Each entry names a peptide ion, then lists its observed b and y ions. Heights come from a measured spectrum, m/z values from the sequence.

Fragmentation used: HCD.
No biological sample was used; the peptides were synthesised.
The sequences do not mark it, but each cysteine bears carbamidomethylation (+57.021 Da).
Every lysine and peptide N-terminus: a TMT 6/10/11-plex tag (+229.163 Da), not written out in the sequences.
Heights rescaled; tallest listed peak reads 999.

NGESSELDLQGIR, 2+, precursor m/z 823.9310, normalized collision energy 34
    moz:175.119, ab:280, ann:y1
    moz:288.203, ab:20, ann:y2
    moz:344.213, ab:220, ann:b1
    moz:345.224, ab:80, ann:y3
    moz:401.235, ab:70, ann:b2
    moz:473.283, ab:50, ann:y4
    moz:530.277, ab:220, ann:b3
    moz:586.367, ab:999, ann:y5
    moz:617.309, ab:90, ann:b4
    moz:701.394, ab:50, ann:y6
    moz:704.341, ab:70, ann:b5
    moz:814.478, ab:110, ann:y7
    moz:833.384, ab:230, ann:b6
    moz:943.521, ab:20, ann:y8
    moz:946.468, ab:70, ann:b7
    moz:1030.553, ab:50, ann:y9
    moz:1061.495, ab:480, ann:b8
    moz:1117.585, ab:110, ann:y10
    moz:1174.579, ab:60, ann:b9
    moz:1246.627, ab:20, ann:y11
    moz:1302.637, ab:30, ann:b10
    moz:1303.649, ab:80, ann:y12
    moz:1359.659, ab:40, ann:b11
    moz:1472.743, ab:30, ann:b12

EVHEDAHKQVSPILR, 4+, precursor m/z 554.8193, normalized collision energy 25
    moz:175.119, ab:571, ann:y1
    moz:298.174, ab:500, ann:b3++
    moz:359.213, ab:285, ann:b1
    moz:362.695, ab:285, ann:b4++
    moz:420.208, ab:999, ann:b5++
    moz:436.277, ab:357, ann:y9+++
    moz:455.727, ab:285, ann:b6++
    moz:458.281, ab:500, ann:b2
    moz:459.956, ab:856, ann:y10+++
    moz:468.926, ab:785, ann:b8+++
    moz:498.340, ab:285, ann:y4
    moz:511.612, ab:785, ann:b9+++
    moz:524.256, ab:285, ann:b7++
    moz:541.312, ab:214, ann:y12+++
    moz:544.635, ab:357, ann:b10+++

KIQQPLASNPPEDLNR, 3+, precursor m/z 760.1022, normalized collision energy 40
    moz:175.119, ab:230, ann:y1
    moz:289.162, ab:50, ann:y2
    moz:294.218, ab:140, ann:b1++
    moz:350.760, ab:150, ann:b2++
    moz:372.188, ab:60, ann:y6++
    moz:402.246, ab:509, ann:y3
    moz:414.789, ab:619, ann:b3++
    moz:420.714, ab:110, ann:y7++
    moz:478.818, ab:999, ann:b4++
    moz:517.273, ab:170, ann:y4
    moz:527.345, ab:190, ann:b5++
    moz:583.887, ab:340, ann:b6++
    moz:587.428, ab:230, ann:b1
    moz:619.405, ab:200, ann:b7++
    moz:646.315, ab:60, ann:y5
    moz:662.921, ab:80, ann:b8++
    moz:700.512, ab:120, ann:b2
    moz:719.943, ab:70, ann:b9++
    moz:743.368, ab:310, ann:y6
    moz:828.571, ab:210, ann:b3
    moz:840.421, ab:559, ann:y7
    moz:954.464, ab:100, ann:y8
    moz:956.629, ab:210, ann:b4
    moz:1041.496, ab:200, ann:y9
    moz:1052.594, ab:10, ann:b15++
    moz:1112.533, ab:190, ann:y10
    moz:1166.766, ab:30, ann:b6
    moz:1225.617, ab:60, ann:y11
    moz:1237.803, ab:20, ann:b7
    moz:1322.670, ab:190, ann:y12
    moz:1438.878, ab:20, ann:b9
    moz:1450.729, ab:10, ann:y13
    moz:1578.787, ab:10, ann:y14

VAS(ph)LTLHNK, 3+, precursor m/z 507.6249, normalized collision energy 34
    moz:314.192, ab:929, ann:y3++
    moz:329.239, ab:60, ann:b1
    moz:370.734, ab:120, ann:y4++
    moz:376.276, ab:310, ann:y1
    moz:400.276, ab:50, ann:b2
    moz:421.258, ab:30, ann:y5++
    moz:477.800, ab:40, ann:y6++
    moz:490.319, ab:999, ann:y2
    moz:516.278, ab:20, ann:b7++
    moz:627.378, ab:400, ann:y3
    moz:740.462, ab:50, ann:y4
    moz:781.406, ab:10, ann:b5
    moz:841.509, ab:10, ann:y5

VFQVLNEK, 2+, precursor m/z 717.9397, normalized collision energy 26
    moz:329.239, ab:999, ann:b1
    moz:376.276, ab:666, ann:y1
    moz:476.307, ab:333, ann:b2
    moz:604.366, ab:666, ann:b3
    moz:619.361, ab:666, ann:y3
    moz:703.434, ab:666, ann:b4
    moz:732.445, ab:666, ann:y4
    moz:816.518, ab:333, ann:b5
    moz:831.514, ab:333, ann:y5
    moz:1106.641, ab:666, ann:y7

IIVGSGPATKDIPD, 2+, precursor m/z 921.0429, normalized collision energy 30
    moz:231.098, ab:60, ann:y2
    moz:343.254, ab:360, ann:b1
    moz:344.182, ab:10, ann:y3
    moz:456.338, ab:340, ann:b2
    moz:555.407, ab:240, ann:b3
    moz:612.428, ab:80, ann:b4
    moz:691.942, ab:60, ann:b10++
    moz:699.460, ab:80, ann:b5
    moz:749.456, ab:999, ann:b11++
    moz:756.482, ab:70, ann:b6
    moz:805.998, ab:629, ann:b12++
    moz:816.466, ab:30, ann:y5
    moz:854.524, ab:40, ann:b13++
    moz:917.514, ab:40, ann:y6
    moz:924.572, ab:20, ann:b8
    moz:1025.619, ab:10, ann:b9
    moz:1085.604, ab:40, ann:y8
    moz:1142.625, ab:40, ann:y9
    moz:1229.657, ab:30, ann:y10
    moz:1286.679, ab:90, ann:y11
    moz:1385.747, ab:60, ann:y12
    moz:1498.831, ab:40, ann:y13

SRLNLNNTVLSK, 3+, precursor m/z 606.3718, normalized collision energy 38
    moz:237.155, ab:50, ann:b2++
    moz:350.719, ab:60, ann:b4++
    moz:376.276, ab:410, ann:y1
    moz:407.261, ab:40, ann:b5++
    moz:463.308, ab:849, ann:y2
    moz:464.282, ab:210, ann:b6++
    moz:473.303, ab:60, ann:b2
    moz:521.304, ab:390, ann:b7++
    moz:571.828, ab:529, ann:b8++
    moz:576.392, ab:999, ann:y3
    moz:621.362, ab:300, ann:b9++
    moz:675.460, ab:320, ann:y4
    moz:677.904, ab:110, ann:b10++
    moz:721.420, ab:40, ann:b11++
    moz:776.508, ab:130, ann:y5
    moz:813.514, ab:40, ann:b5
    moz:890.551, ab:50, ann:y6
    moz:927.557, ab:100, ann:b6
    moz:1041.600, ab:40, ann:b7
    moz:1142.648, ab:40, ann:b8
    moz:1241.716, ab:40, ann:b9
    moz:1500.906, ab:30, ann:y11

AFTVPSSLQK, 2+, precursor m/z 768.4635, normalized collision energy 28
    moz:301.207, ab:240, ann:b1
    moz:376.276, ab:140, ann:y1
    moz:444.771, ab:30, ann:y6++
    moz:448.276, ab:190, ann:b2
    moz:494.305, ab:10, ann:y7++
    moz:504.334, ab:80, ann:y2
    moz:549.323, ab:320, ann:b3
    moz:617.418, ab:40, ann:y3
    moz:648.392, ab:829, ann:b4
    moz:704.450, ab:40, ann:y4
    moz:745.445, ab:20, ann:b5
    moz:791.482, ab:40, ann:y5
    moz:832.477, ab:20, ann:b6
    moz:888.535, ab:999, ann:y6
    moz:919.509, ab:20, ann:b7
    moz:987.604, ab:90, ann:y7
    moz:1032.593, ab:30, ann:b8
    moz:1088.651, ab:100, ann:y8
    moz:1160.651, ab:40, ann:b9
    moz:1235.720, ab:120, ann:y9